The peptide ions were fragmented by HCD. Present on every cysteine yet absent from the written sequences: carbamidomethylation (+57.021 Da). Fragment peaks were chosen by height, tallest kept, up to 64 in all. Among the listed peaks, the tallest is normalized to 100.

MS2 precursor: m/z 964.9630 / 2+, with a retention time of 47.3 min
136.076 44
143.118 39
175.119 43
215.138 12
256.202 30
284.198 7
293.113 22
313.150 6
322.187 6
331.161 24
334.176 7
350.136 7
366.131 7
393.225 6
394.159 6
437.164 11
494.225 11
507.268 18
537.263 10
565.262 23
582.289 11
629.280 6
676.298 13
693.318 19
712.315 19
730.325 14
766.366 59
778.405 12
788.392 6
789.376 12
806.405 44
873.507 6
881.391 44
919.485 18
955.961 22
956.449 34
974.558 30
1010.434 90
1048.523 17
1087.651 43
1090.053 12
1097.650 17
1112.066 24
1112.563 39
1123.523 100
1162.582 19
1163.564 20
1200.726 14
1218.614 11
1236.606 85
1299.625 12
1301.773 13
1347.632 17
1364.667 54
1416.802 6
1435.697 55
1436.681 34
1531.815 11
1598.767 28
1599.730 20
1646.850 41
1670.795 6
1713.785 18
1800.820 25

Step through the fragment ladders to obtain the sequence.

Precursor m/z 964.9630 at 2+ works out to 1927.911 Da neutral mass.

y series, read from the C-terminus, starting from water plus a proton (19.018):
y1 175.119: +156.101 = R
y2 322.187: +147.068 = F
y3 393.225: +71.038 = A
y4 507.268: +114.043 = N
y6 766.366: +259.098 = a gap that could be C(+57.02) + V, or M + Q
y7 881.391: +115.025 = D
y8 1010.434: +129.043 = E
y9 1123.523: +113.089 = L/I
y10 1236.606: +113.083 = L/I
y11 1364.667: +128.061 = Q
y12 1435.697: +71.030 = A
y13 1598.767: +163.070 = Y
y14 1713.785: +115.018 = D
y15 1800.820: +87.035 = S
Step from the final y ion to the whole peptide (MH+): 128.10 = K

The b series is read from the N-terminus and starts from a proton (1.007):
b 331.161: +330.154 = a gap, left open
b 494.225: +163.064 = Y
b 565.262: +71.037 = A
b 693.318: +128.056 = Q
b 806.405: +113.087 = L/I
b 919.485: +113.080 = L/I
b 1048.523: +129.038 = E
b 1163.564: +115.041 = D

These singly charged ions give only part of the sequence: KSDYAQLLED[gap 259.098]NAFR. Leu and Ile weigh the same, so both are written L.

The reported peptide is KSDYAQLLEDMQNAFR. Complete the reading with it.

- MQ: calculated 259.099, observed 259.098
Whole peptide: calculated 1927.910 Da, measured 1927.911.

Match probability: 0.99
Annotated peaks: 175.12 (y1), 322.19 (y2), 393.23 (y3), 507.27 (y4), 766.37 (y6), 881.39 (y7), 1010.43 (y8), 1123.52 (y9), 1236.61 (y10), 1364.67 (y11), 1435.70 (y12), 1598.77 (y13), 1713.79 (y14), 1800.82 (y15), 331.16 (b3), 494.23 (b4), 565.26 (b5), 693.32 (b6), 806.41 (b7), 919.49 (b8), 1048.52 (b9), 1163.56 (b10), 582.29 (b10^2+), 1347.63 (y11-NH3), 313.15 (b3-H2O), 676.30 (b6-NH3), 788.39 (b7-H2O), 789.38 (b7-NH3), 537.26 (a5), 778.41 (a7), 955.96 (p-H2O^2+), 956.45 (p-NH3^2+), 350.14 (DYA internal), 366.13 (SDY internal), 437.16 (SDYA internal), 136.08 (immonium Y)